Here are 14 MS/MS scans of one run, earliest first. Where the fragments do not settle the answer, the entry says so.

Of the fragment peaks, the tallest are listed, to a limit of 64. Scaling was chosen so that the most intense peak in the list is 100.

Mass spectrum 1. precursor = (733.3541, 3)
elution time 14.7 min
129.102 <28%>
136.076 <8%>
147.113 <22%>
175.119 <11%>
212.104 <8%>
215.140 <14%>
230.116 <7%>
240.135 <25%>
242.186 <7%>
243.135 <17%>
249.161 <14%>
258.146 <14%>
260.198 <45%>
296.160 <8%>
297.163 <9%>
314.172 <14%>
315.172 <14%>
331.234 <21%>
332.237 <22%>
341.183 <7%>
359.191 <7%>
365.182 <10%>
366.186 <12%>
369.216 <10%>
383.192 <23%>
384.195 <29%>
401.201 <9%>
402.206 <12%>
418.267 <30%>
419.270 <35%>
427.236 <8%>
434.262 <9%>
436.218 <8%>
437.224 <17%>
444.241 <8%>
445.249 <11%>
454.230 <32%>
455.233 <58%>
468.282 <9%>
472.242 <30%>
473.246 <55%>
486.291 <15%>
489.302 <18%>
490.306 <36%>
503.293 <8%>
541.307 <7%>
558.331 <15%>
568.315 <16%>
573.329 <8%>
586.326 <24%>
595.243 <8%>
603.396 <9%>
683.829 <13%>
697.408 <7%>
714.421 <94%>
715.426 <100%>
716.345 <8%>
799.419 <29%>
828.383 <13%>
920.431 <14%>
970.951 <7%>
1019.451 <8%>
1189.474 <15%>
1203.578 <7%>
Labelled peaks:
129.102,y1-H2O
147.113,y1
240.135,b2-H2O
258.146,b2
341.183,b3-H2O
359.191,b3
468.282,y4-H2O
486.291,y4
573.329,y5
799.419,y7
828.383,y14 2+
920.431,y16 2+
970.951,y17 2+
Proposed peptides:
  EKTPSPKEEDEEPESPLEK, probability 85%

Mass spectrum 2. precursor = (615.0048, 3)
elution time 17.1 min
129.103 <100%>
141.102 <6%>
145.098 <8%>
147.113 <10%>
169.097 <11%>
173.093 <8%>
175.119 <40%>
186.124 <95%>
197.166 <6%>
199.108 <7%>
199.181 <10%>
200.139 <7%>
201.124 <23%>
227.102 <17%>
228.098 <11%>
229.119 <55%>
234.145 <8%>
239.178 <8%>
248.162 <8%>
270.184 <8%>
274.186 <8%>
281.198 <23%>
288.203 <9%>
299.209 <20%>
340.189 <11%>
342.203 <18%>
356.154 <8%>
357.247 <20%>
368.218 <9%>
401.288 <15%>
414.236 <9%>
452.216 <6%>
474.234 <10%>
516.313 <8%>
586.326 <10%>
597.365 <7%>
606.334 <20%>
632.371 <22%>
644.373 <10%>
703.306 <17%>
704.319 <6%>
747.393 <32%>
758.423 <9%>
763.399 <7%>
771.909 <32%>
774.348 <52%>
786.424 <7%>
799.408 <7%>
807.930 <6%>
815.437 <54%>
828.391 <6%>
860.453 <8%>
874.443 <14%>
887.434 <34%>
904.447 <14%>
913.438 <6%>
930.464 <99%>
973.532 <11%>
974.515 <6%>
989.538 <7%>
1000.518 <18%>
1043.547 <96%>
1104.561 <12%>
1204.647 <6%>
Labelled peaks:
145.098,a2
173.093,b2
175.119,y1
274.186,y2
632.371,y6
747.393,y7
763.399,y14-NH3 2+
771.909,y14 2+
989.538,y9
1104.561,y10
Proposed peptides:
  TAKPEIVDNKDGTVTVR, probability 90%
Further peaks fit a co-eluting peptide: GKLDGNQDLIR (2+, m/z 614.84): b2 186.124, y2 288.203, b3 299.209, y3 401.288, b4 414.236, y4 516.313, y5 644.373, y7 815.437, y8 930.464, y9 1043.547

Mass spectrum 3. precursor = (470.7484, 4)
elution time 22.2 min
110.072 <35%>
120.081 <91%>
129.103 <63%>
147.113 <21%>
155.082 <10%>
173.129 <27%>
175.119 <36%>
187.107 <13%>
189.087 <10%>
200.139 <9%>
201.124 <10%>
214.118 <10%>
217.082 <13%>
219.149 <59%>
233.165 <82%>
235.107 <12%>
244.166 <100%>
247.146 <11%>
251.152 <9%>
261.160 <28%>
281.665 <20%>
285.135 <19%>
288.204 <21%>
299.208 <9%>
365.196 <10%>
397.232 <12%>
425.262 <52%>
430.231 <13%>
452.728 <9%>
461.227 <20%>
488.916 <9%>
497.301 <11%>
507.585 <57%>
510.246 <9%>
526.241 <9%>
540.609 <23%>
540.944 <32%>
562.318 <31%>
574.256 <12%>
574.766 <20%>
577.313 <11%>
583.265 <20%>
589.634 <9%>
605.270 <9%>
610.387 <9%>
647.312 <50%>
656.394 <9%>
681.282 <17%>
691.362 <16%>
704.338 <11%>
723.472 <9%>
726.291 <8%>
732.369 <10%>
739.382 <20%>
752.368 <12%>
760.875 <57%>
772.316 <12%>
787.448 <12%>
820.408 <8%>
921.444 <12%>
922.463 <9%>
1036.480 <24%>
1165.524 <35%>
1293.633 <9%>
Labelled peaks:
110.072,imm(H)
120.081,imm(F)
175.119,y1
189.087,internal DT-CO
214.118,internal VGG
217.082,internal DT
219.149,internal FV-CO
233.165,a2
247.146,internal FV
251.152,internal HL
261.160,b2
281.665,y4 2+
288.204,y2
299.208,internal GIK
425.262,y3
461.227,y7 2+
507.585,y13 3+
540.609,y14 3+
540.944,y14 3+ iso1
562.318,y4
574.256,y9-H2O 2+
583.265,y9 2+
589.634,y15 3+
647.312,y10 2+
691.362,y5
732.369,y12 2+
752.368,y13-NH3 2+
760.875,y13 2+
820.408,y6
921.444,y7
1036.480,y8
1165.524,y9
1293.633,y10
Proposed peptides:
  LFVGGIKEDTEEHHLR, probability 50%
  IFVGGIKEDTEEHHLR, probability 50%
Leucine and isoleucine cannot be told apart here.

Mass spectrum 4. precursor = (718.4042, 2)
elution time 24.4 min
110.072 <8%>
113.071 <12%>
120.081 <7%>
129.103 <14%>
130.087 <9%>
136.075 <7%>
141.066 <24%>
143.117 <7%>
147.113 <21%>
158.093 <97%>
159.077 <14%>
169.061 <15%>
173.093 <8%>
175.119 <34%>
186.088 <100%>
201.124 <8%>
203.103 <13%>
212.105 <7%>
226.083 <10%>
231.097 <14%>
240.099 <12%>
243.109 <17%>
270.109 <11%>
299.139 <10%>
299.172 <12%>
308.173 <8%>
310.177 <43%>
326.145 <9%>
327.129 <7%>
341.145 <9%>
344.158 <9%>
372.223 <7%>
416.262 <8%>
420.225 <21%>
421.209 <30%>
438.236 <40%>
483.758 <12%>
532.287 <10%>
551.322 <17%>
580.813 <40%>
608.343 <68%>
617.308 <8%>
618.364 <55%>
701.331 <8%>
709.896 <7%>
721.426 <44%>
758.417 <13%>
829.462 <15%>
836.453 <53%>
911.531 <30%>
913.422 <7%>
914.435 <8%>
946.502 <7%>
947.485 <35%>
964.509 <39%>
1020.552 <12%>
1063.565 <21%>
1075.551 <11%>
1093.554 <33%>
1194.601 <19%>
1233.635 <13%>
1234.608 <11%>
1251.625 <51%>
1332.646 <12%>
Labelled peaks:
158.093,y1-NH3
173.093,a2
175.119,y1
416.262,y3
618.364,y11 2+
709.896,prec-NH3 2+
911.531,y8
1020.552,b10
Proposed peptides:
  AEPARPVGLEQLR, probability 90%

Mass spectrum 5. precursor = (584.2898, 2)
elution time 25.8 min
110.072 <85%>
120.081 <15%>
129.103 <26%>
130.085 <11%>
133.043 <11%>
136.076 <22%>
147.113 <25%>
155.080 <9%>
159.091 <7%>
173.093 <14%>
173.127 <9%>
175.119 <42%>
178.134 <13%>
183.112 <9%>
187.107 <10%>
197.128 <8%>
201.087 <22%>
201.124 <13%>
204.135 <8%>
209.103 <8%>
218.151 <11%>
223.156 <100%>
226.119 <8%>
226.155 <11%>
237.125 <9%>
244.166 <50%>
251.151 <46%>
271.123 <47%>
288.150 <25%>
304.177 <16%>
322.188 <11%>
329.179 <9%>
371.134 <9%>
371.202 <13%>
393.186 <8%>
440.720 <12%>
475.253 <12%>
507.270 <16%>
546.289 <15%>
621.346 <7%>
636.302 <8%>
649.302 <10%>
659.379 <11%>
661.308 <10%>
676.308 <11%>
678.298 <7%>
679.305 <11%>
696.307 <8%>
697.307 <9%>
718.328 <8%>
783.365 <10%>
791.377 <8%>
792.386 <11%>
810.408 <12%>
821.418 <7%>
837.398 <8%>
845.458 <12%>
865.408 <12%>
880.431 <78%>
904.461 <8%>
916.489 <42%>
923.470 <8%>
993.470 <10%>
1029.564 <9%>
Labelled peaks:
120.081,imm(F)
175.119,y1
271.123,b2-NH3
288.150,b2
440.720,y7 2+
507.270,y4
636.302,y5
661.308,b5
718.328,b6
783.365,y6
865.408,b7
880.431,y7
993.470,b8
Proposed peptides:
  MRPFEGFQR, probability 99%

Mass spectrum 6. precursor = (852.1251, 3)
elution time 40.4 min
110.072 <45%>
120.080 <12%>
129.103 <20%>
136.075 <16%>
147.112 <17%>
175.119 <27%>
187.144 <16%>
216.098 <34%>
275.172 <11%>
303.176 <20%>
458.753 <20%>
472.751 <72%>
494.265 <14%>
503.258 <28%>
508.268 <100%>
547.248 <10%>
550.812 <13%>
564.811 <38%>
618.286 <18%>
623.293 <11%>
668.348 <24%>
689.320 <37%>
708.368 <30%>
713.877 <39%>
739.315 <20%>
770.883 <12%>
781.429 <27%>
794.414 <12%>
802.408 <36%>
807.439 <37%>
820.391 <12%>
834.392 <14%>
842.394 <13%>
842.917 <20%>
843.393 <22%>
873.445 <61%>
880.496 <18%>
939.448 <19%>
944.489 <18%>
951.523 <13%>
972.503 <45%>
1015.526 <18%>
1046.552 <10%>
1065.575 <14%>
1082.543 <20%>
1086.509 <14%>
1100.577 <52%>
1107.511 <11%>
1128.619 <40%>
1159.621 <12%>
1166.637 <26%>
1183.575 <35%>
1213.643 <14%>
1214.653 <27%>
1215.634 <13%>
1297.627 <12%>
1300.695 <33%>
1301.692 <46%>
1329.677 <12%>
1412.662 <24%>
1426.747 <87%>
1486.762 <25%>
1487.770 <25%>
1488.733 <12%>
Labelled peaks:
110.072,imm(H)
136.075,imm(Y)
175.119,y1
303.176,y2
472.751,b8 2+
508.268,b9 2+
547.248,internal PYTNA
564.811,b10 2+
668.348,y5
708.368,b6
713.877,y12 2+
781.429,y6
802.408,b14 2+
807.439,b7
880.496,y7
944.489,b8
951.523,y8
972.503,y17-H2O 2+
1015.526,b9
1065.575,y9
1128.619,b10
1166.637,y10
1329.677,y11
1426.747,y12
Proposed peptides:
  LPRPEDVHALPYTNAVLHEVQR, probability 99%
Further peaks fit a co-eluting peptide: SQNASLQVAIADAEQR (2+, m/z 850.93): b2 216.098, y4 503.258, y5 618.286, y6 689.320, y8 873.445

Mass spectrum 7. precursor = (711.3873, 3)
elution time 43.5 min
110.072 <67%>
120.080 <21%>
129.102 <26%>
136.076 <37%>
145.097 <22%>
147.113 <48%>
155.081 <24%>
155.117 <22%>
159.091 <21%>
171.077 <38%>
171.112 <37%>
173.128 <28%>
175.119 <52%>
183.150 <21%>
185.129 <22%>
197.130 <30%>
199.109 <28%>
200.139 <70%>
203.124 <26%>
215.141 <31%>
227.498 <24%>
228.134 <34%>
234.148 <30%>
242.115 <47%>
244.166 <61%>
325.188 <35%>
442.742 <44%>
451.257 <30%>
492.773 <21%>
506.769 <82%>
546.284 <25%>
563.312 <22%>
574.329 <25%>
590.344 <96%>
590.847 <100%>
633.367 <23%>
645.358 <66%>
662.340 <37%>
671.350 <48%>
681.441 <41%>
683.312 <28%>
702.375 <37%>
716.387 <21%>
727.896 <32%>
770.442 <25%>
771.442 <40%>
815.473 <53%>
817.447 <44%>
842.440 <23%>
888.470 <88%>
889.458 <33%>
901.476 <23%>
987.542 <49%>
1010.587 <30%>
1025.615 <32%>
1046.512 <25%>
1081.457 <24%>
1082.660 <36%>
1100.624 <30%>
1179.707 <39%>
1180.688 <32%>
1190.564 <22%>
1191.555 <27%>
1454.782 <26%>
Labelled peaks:
110.072,imm(H)
136.076,imm(Y)
145.097,a2
155.081,b2-H2O
175.119,y1
546.284,y4
645.358,y5
716.387,y6
817.447,y7
888.470,y8
987.542,y9
1100.624,y10
Proposed peptides:
  TAPTTTGTSTLLVATAVHAYR, probability 90%

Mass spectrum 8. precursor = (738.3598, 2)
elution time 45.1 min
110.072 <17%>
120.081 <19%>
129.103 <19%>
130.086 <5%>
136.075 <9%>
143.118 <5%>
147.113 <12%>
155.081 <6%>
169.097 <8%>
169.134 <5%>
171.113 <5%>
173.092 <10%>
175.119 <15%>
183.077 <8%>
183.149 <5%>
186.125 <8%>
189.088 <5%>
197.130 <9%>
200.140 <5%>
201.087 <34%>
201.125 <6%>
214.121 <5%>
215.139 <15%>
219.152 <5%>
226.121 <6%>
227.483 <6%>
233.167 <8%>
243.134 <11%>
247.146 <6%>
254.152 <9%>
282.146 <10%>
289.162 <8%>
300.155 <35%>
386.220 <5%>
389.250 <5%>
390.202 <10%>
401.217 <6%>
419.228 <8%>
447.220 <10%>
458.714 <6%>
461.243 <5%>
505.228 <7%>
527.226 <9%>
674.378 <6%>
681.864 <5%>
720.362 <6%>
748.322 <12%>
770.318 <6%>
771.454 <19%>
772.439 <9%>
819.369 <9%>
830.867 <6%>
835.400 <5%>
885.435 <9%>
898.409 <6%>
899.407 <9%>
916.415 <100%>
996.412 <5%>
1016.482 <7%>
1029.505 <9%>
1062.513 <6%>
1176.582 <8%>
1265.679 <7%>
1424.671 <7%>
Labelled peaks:
120.081,imm(F)
129.103,y1-H2O
130.086,y1-NH3
143.118,internal AV-CO
147.113,y1
169.097,internal PA
171.113,internal AV
173.092,a2
183.077,b2-H2O
201.087,b2
219.152,internal VF-CO
226.121,internal PAG
247.146,internal VF
282.146,b3-H2O
300.155,b3
390.202,y3
419.228,a4
447.220,b4
458.714,y8 2+
505.228,y4
527.226,internal PAGWD
748.322,y6
819.369,y7
898.409,y8-H2O
899.407,y8-NH3
916.415,y8
1029.505,y9
1176.582,y10
Proposed peptides:
  EAVFIPAGWDNEK, probability 99%

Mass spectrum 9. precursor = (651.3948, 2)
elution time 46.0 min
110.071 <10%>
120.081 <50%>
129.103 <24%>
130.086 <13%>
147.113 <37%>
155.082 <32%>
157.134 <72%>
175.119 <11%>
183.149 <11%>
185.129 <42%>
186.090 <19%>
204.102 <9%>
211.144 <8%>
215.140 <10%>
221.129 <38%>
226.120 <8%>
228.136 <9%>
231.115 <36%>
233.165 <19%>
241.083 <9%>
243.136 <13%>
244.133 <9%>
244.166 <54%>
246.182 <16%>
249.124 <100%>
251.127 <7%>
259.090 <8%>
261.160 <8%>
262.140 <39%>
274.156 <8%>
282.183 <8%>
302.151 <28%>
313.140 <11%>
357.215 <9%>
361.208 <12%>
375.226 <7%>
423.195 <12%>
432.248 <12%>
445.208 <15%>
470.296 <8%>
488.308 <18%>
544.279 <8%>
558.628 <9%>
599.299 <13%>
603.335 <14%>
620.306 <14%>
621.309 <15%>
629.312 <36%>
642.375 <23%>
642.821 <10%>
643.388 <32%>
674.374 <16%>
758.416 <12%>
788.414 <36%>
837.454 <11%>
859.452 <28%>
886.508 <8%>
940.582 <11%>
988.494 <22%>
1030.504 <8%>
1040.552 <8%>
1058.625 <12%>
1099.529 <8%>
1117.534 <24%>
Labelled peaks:
120.081,imm(F)
129.103,y1-H2O
130.086,y1-NH3
147.113,y1
221.129,a2
231.115,b2-H2O
244.166,y2
249.124,b2
357.215,internal IKD
470.296,internal LIKD
940.582,y8
1058.625,b9
Proposed peptides:
  TFLNILIKDPK, probability 90%

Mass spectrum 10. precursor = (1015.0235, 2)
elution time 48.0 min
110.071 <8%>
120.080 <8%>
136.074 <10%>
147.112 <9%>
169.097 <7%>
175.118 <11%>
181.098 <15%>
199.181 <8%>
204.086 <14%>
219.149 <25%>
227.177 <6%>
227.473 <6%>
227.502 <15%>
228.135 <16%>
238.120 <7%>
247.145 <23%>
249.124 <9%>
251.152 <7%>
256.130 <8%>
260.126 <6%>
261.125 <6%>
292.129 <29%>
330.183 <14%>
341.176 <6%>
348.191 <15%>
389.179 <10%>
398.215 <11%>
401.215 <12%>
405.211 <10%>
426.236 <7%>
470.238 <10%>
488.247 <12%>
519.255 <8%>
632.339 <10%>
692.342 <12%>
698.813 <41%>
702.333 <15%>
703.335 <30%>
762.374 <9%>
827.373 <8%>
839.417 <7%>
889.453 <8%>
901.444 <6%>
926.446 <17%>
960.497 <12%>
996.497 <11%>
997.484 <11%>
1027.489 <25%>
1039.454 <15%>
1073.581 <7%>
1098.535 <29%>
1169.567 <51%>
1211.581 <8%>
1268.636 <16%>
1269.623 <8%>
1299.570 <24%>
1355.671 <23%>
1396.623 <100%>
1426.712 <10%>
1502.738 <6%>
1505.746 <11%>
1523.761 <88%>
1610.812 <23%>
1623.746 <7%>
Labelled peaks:
120.080,imm(F)
147.112,y1
169.097,internal PA
219.149,a2
238.120,internal ASP-H2O
247.145,b2
249.124,internal FT
256.130,internal ASP
260.126,internal TAS
330.183,b3-H2O
348.191,b3
401.215,b4-H2O
426.236,internal PASVA
488.247,b5-H2O
692.342,y6
762.374,y15 2+
839.417,y7
926.446,y8
1027.489,y9
1098.535,y10
1169.567,y11
1268.636,y12
1355.671,y13
1426.712,y14
1505.746,y15-H2O
1523.761,y15
1610.812,y16
Proposed peptides:
  VFTASPASVAATSFSEDTLK, probability 90%
Further peaks fit a co-eluting peptide: YQLNLPPYPDTEC(cam)VYR (2+, m/z 1014.48): y1 175.118, b2 292.129, b3 405.211, b4 519.255, b5 632.339, y6 827.373, y8 1039.454, y10 1299.570, y11 1396.623, y13 1623.746

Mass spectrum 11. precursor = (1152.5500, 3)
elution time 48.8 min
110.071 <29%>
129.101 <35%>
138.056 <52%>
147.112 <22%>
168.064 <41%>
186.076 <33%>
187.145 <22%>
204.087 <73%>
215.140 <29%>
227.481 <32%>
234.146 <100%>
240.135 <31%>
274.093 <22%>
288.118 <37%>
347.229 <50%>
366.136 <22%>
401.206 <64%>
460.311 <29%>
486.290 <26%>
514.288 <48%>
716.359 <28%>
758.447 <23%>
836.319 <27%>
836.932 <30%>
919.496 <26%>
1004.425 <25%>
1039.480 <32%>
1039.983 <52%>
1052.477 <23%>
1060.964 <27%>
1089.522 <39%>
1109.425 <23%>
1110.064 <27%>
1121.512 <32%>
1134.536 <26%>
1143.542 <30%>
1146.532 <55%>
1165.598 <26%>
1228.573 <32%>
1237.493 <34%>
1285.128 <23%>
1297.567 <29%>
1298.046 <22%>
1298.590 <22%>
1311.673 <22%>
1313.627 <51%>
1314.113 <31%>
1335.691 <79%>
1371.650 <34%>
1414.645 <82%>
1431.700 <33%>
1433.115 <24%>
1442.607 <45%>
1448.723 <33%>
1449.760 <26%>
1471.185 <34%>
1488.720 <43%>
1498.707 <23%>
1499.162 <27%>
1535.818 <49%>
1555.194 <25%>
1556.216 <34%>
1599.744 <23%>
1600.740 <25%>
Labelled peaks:
110.071,imm(H)
129.101,y1-H2O
147.112,y1
234.146,y2
240.135,b2-H2O
347.229,y3
460.311,y4
836.319,b7
836.932,y18 2+
1004.425,b17 2+
1052.477,b18-NH3 2+
1060.964,b18 2+
1109.425,b9
1110.064,y23 2+
1146.532,prec-H2O 3+
1165.598,y24-NH3 2+
1237.493,b10
1297.567,b25 2+
1335.691,y15
1433.115,b28-H2O 2+
1535.818,y17
1555.194,b30 2+
1556.216,y30 2+
1599.744,y31 2+
Proposed peptides:
  KESESC(cam)DC(cam)LQGFQLTHSLGGGTGSGMGTLLISK, probability 90%

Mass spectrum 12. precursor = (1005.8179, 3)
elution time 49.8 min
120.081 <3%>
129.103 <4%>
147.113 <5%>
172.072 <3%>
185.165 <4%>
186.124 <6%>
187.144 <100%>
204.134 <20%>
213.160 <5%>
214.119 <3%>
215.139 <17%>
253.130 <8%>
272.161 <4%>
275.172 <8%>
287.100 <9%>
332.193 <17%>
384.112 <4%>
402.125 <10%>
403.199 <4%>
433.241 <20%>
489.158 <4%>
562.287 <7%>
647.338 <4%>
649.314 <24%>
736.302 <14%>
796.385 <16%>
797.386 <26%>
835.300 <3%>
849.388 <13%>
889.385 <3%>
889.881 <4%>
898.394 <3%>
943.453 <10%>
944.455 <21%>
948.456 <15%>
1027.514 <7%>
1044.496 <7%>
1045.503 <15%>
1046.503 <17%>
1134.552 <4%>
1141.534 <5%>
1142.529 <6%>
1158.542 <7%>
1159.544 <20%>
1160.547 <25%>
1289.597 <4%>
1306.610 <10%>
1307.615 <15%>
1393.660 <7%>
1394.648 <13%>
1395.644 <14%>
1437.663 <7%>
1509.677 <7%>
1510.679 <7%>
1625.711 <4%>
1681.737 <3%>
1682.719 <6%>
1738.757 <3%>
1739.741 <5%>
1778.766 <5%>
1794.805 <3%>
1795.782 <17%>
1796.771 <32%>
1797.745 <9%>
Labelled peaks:
185.165,a2
213.160,b2
647.338,b6
736.302,y6
849.388,y7
948.456,y8
1134.552,y10
1437.663,y13
Proposed peptides:
  VLYAAELSQM(ox)QTQVSDTSVVLSMDNNR, probability 90%

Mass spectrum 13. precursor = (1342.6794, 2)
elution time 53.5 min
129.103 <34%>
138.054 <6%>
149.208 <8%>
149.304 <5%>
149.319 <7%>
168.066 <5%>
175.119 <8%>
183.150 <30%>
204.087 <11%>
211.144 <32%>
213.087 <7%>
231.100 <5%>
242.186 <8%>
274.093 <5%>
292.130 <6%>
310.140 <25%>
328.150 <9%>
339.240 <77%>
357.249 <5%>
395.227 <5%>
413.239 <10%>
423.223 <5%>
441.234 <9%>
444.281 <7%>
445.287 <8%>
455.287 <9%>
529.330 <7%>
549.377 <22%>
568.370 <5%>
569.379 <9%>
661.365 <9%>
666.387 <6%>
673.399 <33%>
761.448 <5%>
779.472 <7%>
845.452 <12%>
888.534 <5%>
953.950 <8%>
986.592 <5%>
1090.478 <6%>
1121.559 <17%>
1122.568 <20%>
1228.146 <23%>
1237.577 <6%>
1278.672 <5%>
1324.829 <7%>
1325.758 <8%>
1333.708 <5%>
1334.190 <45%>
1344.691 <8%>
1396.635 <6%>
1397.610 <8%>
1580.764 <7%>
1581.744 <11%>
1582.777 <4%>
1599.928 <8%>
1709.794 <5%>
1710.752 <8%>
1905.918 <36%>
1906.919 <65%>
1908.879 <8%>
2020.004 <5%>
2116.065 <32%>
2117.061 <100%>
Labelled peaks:
175.119,y1
213.087,b2-H2O
231.100,b2
310.140,b3-H2O
328.150,b3
339.240,internal PLK
413.239,a4
423.223,b4-H2O
441.234,b4
549.377,internal PLKPI
666.387,b6
673.399,y6
761.448,b7-H2O
779.472,b7
845.452,y8
1121.559,y10
1122.568,y20 2+
1333.708,prec-H2O 2+
1334.190,prec-NH3 2+
1396.635,y12
1580.764,y14
1709.794,y15
1905.918,y17
1906.919,y17 iso1
2116.065,y19
Proposed peptides:
  ETPLKPIPVEALC(cam)DFEGDQGLISR, probability 99%

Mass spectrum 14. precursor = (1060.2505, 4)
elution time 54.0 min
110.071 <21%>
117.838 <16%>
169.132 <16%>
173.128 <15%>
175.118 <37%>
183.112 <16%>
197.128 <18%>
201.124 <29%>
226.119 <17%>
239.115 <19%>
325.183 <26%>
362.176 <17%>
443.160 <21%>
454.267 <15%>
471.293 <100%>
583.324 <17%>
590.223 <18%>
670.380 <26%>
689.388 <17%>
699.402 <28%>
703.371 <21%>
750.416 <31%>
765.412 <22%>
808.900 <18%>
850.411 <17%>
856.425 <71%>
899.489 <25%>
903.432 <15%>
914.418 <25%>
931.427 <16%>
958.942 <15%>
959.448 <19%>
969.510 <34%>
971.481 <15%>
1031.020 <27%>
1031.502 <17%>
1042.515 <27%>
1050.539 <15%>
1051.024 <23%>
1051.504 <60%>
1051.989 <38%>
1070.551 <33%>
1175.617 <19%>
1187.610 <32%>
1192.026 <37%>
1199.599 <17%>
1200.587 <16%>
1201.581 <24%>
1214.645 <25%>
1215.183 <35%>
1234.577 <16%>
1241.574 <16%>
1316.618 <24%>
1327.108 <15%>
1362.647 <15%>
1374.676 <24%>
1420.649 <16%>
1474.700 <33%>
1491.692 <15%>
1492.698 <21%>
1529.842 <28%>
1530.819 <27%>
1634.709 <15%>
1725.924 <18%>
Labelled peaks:
110.071,imm(H)
173.128,a2
175.118,y1
183.112,b2-H2O
201.124,b2
583.324,y5
856.425,y8
969.510,y9
1070.551,y10
1192.026,y22 2+
1201.581,y11
1241.574,y23 2+
1316.618,y12
1474.700,y14
1634.709,y15
Proposed peptides:
  ISEGTAQTYSHLNIAGLVGSIDNDFC(cam)GTDMTIGTDSALHR, probability 90%

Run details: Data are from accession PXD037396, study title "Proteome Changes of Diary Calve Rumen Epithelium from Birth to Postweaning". Sample: Bos taurus. Conditions of this sample: strain: Holstein; material: rumen epithelium. Protease used: trypsin. The spectra come from Q Exactive HF, and fragmentation was by HCD.